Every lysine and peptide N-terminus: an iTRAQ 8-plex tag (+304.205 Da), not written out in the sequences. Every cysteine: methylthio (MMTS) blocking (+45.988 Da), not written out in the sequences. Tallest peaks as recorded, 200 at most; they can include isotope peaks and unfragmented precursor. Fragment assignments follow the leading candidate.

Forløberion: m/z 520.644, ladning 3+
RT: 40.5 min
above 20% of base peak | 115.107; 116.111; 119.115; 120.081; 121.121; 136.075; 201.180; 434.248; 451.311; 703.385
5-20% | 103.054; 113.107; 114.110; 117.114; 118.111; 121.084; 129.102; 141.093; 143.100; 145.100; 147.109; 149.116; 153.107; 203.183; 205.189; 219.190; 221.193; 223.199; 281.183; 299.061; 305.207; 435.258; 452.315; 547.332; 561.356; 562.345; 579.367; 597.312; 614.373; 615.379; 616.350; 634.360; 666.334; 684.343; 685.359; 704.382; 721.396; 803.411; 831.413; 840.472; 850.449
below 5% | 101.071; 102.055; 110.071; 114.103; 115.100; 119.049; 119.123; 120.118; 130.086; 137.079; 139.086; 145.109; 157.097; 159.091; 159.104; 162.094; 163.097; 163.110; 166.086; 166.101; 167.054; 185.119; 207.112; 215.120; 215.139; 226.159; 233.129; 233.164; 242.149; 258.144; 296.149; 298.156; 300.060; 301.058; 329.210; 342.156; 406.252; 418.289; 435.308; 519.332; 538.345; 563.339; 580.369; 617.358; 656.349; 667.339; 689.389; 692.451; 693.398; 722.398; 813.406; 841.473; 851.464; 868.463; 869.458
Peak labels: 451.311 [y1]; 226.159 [y1++]; 579.367 [y2]; 692.451 [y3]; 434.248 [b1]; 547.332 [b2]; 634.360 [b3]; 721.396 [b4]; 868.463 [b5]; 561.356 [y2-H2O]; 562.345 [y2-NH3]; 616.350 [b3-H2O]; 703.385 [b4-H2O]; 850.449 [b5-H2O]; 406.252 [a1]; 693.398 [a4]; 305.207 [cleaved tag]; 113.107 [reporter ion]; 114.103 [reporter ion]; 114.110 [reporter ion]; 115.107 [reporter ion]; 116.111 [reporter ion]; 117.114 [reporter ion]; 118.111 [reporter ion]; 119.115 [reporter ion]; 120.118 [reporter ion]; 121.121 [reporter ion]; 452.315 [y1 isotope]; 580.369 [y2 isotope]; 617.358 [b3-H2O isotope]; 704.382 [b4-H2O isotope]; 722.398 [b4 isotope]
Rank 1: ELSSFIQK 0.99
Protein match: Vitamin D-binding protein (GC, Q3MHN5); Taxon: Bos taurus; Measured neutral mass: 1558.910 Da; Stretches of unproven order: none

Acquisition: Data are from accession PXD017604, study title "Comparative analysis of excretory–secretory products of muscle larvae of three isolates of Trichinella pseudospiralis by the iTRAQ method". The analysed material came from Trichinella pseudospiralis. Excretory-secretory products of muscle larvae from three geographic isolates of Trichinella pseudospiralis (Russia, USA, Australia) were compared by iTRAQ-based quantitative proteomics. Each isolate was labelled with two iTRAQ channels, and all six were pooled, so every run holds all isolates. Conditions of this sample: material: excretory-secretory products of muscle larvae; time: muscle larva stage; isolates mixed: USA, Australia, Russia (2 channels each). The digest was prepared with trypsin. The instrument was Q Exactive.